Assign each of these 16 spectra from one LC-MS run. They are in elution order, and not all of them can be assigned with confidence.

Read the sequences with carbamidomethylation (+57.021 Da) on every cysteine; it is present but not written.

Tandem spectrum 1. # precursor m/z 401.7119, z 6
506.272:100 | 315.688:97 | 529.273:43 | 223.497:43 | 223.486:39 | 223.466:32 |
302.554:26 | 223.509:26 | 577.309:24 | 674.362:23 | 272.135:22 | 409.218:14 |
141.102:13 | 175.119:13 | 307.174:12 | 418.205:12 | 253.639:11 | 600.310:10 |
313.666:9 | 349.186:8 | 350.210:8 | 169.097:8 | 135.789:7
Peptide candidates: unidentified

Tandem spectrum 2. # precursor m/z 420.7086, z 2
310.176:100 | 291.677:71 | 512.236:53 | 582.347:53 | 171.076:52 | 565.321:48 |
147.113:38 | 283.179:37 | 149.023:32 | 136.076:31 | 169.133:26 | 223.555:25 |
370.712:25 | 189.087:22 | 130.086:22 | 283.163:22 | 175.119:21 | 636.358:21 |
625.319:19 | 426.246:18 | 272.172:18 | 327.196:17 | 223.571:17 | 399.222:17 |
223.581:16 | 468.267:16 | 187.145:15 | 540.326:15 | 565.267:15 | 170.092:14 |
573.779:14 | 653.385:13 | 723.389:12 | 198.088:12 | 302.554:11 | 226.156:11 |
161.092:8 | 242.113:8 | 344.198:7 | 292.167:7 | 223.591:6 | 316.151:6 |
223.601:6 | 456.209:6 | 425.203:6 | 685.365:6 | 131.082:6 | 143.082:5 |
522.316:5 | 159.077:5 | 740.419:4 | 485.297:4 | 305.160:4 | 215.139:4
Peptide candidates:
* GGTISDYK, 90%
Formula: C36H57N9O14
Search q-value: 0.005
Organism: Cajanus cajan
Labelled peaks: y(1) +K = 147.113, y(2) +Y = 310.176, y(3) +D = 425.203, y(4) +S = 512.236, y(5) +I = 625.319, y(1)-NH3 = 130.086, y(2)-H2O = 292.167, b(3)-H2O = 198.088, internal ISD = 316.151, immonium Y = 136.076

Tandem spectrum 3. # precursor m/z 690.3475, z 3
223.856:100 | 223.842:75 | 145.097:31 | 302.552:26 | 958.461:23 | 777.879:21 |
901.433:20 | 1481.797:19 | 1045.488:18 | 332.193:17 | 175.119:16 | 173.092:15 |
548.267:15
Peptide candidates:
* TAQSKPPVSQSGPANASEGQK, 90%
Formula: C85H141N27O33
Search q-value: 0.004
Organism: Cajanus cajan
Labelled peaks: y(3) +GQK = 332.193, y(5) +SE = 548.267, y(9) = 901.433, y(10) +G = 958.461, y(11) +S = 1045.488, b(2) +TA = 173.092, a(2) = 145.097

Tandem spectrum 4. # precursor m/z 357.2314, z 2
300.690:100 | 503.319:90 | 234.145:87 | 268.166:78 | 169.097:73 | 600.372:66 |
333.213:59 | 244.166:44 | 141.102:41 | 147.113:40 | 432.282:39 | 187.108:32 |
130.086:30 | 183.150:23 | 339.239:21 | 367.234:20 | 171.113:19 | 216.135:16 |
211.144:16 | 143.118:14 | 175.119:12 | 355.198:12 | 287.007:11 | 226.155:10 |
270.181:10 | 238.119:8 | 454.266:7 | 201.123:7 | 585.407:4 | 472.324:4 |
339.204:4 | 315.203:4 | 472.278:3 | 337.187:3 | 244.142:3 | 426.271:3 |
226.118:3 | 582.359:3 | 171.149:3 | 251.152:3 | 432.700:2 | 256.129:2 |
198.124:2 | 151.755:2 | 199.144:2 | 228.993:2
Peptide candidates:
* LPAVVSK, 95%
Formula: C33H60N8O9
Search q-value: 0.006
Organism: Cajanus cajan
Labelled peaks: y(1) +K = 147.113, y(2) +S = 234.145, y(3) +V = 333.213, y(4) +V = 432.282, y(5) +A = 503.319, y(6) +P = 600.372, y(6)++ = 300.690, b(2) +LP = 211.144, y(1)-NH3 = 130.086, y(2)-H2O = 216.135, y(3)-H2O = 315.203, y(6)-H2O = 582.359, a(2) = 183.150, internal PA-CO = 141.102, internal AV-CO = 143.118, internal PA = 169.097, internal AV = 171.113, internal VV-CO = 171.149, internal VS = 187.108, internal VV = 199.144, internal PAV = 268.166, internal AVV = 270.181, internal PAVV = 367.234, internal PAVVS = 454.266

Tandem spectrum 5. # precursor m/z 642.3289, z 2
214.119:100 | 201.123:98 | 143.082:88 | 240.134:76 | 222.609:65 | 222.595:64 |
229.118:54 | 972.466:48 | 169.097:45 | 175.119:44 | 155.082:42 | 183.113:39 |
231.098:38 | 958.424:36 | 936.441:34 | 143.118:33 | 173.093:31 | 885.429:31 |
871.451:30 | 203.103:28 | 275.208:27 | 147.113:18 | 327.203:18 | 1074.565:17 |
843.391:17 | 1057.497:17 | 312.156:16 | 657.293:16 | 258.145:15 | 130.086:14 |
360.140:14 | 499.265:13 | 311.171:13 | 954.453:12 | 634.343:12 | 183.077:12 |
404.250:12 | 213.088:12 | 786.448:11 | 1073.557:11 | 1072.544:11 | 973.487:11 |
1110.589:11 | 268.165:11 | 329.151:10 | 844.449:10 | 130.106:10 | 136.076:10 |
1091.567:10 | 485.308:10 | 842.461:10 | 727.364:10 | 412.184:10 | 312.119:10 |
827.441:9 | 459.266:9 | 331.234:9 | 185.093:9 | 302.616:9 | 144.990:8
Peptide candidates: not identified

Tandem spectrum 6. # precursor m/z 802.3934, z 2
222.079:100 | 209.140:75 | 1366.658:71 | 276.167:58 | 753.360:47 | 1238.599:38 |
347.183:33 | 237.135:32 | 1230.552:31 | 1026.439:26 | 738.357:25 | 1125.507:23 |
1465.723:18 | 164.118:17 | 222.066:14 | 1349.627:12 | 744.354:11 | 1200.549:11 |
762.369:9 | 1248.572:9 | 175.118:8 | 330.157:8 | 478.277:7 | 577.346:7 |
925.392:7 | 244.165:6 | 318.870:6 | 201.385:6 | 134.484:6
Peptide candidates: not identified

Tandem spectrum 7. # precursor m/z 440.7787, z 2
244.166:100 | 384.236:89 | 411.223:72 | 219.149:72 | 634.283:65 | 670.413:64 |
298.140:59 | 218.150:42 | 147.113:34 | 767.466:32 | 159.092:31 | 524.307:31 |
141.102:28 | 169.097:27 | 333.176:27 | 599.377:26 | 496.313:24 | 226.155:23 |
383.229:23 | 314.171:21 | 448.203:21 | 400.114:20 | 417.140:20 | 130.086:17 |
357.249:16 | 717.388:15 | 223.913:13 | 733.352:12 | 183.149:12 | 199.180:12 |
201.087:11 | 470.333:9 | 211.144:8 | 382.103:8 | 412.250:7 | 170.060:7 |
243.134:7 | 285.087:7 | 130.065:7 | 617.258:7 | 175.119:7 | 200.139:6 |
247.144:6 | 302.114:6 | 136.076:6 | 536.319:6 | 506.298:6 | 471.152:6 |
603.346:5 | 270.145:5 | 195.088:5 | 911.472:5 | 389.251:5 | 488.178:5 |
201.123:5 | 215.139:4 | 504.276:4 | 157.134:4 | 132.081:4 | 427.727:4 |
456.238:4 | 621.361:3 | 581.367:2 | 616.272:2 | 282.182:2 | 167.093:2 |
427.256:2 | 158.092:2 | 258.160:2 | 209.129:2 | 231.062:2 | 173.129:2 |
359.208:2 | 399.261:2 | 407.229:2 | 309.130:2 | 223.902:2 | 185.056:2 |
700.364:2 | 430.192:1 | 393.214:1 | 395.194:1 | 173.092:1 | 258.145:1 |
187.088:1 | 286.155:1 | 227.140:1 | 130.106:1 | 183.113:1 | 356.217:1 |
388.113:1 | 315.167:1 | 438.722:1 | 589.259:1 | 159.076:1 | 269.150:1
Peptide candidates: not identified

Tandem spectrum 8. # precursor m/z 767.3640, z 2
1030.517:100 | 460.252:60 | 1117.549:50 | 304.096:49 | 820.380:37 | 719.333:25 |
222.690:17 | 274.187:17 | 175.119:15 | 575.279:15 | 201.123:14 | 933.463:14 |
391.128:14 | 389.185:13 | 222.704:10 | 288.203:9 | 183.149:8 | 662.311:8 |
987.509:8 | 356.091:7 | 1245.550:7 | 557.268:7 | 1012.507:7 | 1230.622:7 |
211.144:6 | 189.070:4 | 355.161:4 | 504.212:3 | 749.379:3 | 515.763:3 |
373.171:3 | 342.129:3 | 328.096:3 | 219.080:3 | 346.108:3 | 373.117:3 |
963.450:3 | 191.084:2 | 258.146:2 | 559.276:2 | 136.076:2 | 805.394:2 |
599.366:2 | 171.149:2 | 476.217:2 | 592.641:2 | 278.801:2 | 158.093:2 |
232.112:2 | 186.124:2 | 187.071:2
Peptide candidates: unidentified

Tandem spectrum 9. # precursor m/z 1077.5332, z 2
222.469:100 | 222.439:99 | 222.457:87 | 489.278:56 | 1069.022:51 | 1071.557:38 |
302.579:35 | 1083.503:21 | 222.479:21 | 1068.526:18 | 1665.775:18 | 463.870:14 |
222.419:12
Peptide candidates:
* RPALTVFGNDYNTTDGTGVR, 60%
Labelled peaks: y(5) = 489.278, y(10) = 1083.503, b(10) = 1071.557, b(15) = 1665.775, precursor-H2O++ = 1068.526, precursor-NH3++ = 1069.022

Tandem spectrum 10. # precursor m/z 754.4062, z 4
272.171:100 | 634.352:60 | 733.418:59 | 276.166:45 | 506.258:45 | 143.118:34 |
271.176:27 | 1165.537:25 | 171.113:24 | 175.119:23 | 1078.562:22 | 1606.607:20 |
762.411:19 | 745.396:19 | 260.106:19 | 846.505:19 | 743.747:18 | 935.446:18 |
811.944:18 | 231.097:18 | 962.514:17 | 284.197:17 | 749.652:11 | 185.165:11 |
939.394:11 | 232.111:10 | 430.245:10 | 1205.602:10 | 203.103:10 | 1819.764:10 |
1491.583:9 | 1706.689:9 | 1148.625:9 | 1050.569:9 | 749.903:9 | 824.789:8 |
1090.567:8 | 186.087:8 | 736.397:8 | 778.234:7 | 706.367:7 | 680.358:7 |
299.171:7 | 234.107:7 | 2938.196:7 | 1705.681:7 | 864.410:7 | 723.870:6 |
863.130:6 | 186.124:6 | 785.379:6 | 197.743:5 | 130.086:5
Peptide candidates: unknown

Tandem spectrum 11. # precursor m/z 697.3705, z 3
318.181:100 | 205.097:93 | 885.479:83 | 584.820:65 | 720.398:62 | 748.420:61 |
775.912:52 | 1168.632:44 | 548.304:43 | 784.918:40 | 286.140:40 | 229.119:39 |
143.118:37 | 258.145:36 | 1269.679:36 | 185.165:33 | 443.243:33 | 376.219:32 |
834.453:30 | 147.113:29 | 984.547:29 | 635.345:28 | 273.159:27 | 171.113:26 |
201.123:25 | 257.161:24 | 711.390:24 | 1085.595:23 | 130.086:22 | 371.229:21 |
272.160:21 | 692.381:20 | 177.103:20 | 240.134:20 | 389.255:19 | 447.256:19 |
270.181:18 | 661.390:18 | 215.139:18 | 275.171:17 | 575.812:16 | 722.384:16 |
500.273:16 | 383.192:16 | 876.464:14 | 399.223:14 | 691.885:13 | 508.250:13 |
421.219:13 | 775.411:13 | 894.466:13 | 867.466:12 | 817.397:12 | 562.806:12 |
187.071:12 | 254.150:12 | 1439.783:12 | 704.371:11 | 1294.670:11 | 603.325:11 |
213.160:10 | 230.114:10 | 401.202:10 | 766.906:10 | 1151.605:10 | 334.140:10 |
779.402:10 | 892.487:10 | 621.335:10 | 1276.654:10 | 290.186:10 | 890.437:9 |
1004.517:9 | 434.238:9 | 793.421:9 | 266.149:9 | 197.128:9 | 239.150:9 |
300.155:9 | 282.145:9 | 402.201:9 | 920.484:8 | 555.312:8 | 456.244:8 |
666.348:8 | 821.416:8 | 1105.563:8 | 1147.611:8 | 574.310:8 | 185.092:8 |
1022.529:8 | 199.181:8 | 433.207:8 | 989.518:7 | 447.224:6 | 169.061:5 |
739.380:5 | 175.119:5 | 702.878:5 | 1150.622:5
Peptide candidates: no peptide assigned

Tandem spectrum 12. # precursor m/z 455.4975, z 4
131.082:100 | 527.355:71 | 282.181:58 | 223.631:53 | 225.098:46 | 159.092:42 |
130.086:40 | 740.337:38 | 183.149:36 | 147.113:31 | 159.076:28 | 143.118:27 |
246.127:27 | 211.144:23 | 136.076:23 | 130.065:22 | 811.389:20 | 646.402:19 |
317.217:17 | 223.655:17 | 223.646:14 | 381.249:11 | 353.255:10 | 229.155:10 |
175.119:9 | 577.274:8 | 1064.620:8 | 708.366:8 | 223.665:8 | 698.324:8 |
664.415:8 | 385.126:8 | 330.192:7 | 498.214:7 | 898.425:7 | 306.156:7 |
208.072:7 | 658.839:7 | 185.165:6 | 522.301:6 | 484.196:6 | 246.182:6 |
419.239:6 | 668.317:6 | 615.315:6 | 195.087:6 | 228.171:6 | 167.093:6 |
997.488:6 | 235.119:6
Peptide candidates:
* SAVSHCITWLHPIAVK, 90%
Formula: C83H131N23O21S
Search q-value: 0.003
Organism: Cajanus cajan
Labelled peaks: y(1) +K = 147.113, y(2) +V = 246.182, y(3) +A = 317.217, y(5) +PI = 527.355, y(6) +H = 664.415, y(9) +TWL = 1064.620, b(2) +SA = 159.076, y(1)-NH3 = 130.086, y(2)-H2O = 228.171, y(2)-NH3 = 229.155, a(2) = 131.082, internal PIA = 282.181, internal PIAV = 381.249, internal SHC = 385.126, internal HPIA = 419.239, internal VSHC = 484.196, internal SHCI = 498.214, immonium W = 159.092

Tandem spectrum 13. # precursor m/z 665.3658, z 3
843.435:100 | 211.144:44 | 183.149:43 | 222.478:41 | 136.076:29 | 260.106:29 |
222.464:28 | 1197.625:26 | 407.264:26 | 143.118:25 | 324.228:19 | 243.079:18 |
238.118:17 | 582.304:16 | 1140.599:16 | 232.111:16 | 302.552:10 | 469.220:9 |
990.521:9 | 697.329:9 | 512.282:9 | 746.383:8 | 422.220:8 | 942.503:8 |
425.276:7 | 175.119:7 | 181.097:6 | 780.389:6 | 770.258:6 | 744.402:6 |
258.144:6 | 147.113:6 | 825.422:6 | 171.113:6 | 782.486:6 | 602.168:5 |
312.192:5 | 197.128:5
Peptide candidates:
* VCPLLTIGPTVPSFHLDK, 90%
Formula: C92H148N22O25S
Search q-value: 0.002
Organism: Cajanus cajan
Labelled peaks: y(1) +K = 147.113, y(4) +HLD = 512.282, y(6) +SF = 746.383, y(7) +P = 843.435, y(7)++ = 422.220, y(8) +V = 942.503, y(10) +PT = 1140.599, y(11) +G = 1197.625, b(2) +VC = 260.106, y(7)-H2O = 825.422, a(2) = 232.111, internal PLL = 324.228, internal PLLT = 425.276, internal PSFH = 469.220, internal PSFHL = 582.304, internal PSFHLD = 697.329

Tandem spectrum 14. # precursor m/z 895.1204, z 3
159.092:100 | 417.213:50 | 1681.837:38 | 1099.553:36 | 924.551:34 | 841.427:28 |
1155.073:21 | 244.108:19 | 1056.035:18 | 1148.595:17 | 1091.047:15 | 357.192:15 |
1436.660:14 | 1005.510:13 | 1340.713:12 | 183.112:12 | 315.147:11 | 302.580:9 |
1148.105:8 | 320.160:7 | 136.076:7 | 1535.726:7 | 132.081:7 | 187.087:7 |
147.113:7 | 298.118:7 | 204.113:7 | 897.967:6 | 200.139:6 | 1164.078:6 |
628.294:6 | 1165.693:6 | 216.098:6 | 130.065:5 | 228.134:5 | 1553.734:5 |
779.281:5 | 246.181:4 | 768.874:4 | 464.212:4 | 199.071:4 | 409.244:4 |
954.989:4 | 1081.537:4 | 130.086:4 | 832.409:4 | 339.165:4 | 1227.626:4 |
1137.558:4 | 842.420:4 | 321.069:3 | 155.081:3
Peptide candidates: none found

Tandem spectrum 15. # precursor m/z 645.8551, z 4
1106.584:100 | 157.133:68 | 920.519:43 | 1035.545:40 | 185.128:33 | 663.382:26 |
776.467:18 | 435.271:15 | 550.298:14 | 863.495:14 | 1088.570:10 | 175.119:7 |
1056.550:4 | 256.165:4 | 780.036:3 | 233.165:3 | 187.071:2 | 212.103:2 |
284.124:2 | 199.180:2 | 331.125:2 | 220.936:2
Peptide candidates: none found

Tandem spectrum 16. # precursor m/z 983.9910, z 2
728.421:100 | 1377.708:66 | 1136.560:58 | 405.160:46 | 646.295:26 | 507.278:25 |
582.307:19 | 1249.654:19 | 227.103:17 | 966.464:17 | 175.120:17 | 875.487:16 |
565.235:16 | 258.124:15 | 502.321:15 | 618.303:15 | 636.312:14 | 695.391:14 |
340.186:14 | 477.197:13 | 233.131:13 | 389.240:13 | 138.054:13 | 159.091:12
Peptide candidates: no reliable match

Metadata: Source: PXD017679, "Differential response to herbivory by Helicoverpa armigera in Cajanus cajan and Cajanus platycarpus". The sample comes from Cajanus cajan. The sample: material: leaf. Peptides were produced with trypsin as the protease. Instrument = Q Exactive HF.